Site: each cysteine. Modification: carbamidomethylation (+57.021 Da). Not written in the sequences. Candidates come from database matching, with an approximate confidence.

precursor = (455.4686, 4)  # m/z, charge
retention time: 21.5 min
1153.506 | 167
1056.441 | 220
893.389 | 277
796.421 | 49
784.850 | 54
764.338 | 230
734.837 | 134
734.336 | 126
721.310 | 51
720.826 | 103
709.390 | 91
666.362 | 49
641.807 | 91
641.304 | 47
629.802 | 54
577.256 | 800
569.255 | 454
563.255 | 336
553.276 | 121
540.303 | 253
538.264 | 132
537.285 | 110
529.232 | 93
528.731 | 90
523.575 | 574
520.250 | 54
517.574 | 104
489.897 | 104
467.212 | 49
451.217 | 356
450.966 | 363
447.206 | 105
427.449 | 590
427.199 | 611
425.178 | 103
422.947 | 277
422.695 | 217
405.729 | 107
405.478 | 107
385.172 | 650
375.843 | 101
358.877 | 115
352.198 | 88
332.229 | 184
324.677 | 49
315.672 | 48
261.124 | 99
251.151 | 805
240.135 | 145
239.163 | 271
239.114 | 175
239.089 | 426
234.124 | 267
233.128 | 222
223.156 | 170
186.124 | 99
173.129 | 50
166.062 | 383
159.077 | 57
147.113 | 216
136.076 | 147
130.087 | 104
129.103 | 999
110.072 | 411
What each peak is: [(147.113, "y1 +K"), (1056.441, "y8"), (528.731, "y8²⁺"), (1153.506, "y9 +P"), (577.256, "y9²⁺"), (385.172, "y9³⁺"), (641.304, "y10²⁺ +K"), (734.336, "y12²⁺ +GE"), (489.897, "y12³⁺"), (784.850, "y13²⁺ +T"), (523.575, "y13³⁺"), (569.255, "y14³⁺ +H"), (427.199, "y14⁴⁺"), (251.151, "b2 +IH"), (352.198, "b3 +T"), (538.264, "b5 +GE"), (666.362, "b6 +K"), (129.103, "y1-H2O"), (130.087, "y1-NH3"), (186.124, "y2-H2O"), (520.250, "b5-H2O"), (324.677, "b6-H2O²⁺"), (223.156, "a2"), (450.966, "precursor-H2O⁴⁺"), (451.217, "precursor-NH3⁴⁺"), (159.077, "internal TG"), (239.114, "internal HT"), (425.178, "internal HTGE"), (110.072, "H immonium"), (427.449, "y14⁴⁺ isotope"), (529.232, "y8²⁺ isotope"), (734.837, "y12²⁺ isotope")]
Best hit: IHTGEKPFKCEQCGK
Est. probability: 0.60
Not ruled out: IHTGEKPFQCKECGK (prob. 0.30)
Another sequence also explains some of the peaks.

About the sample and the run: Organism: Homo sapiens. The sample was digested using trypsin. Peptides were fragmented with HCD.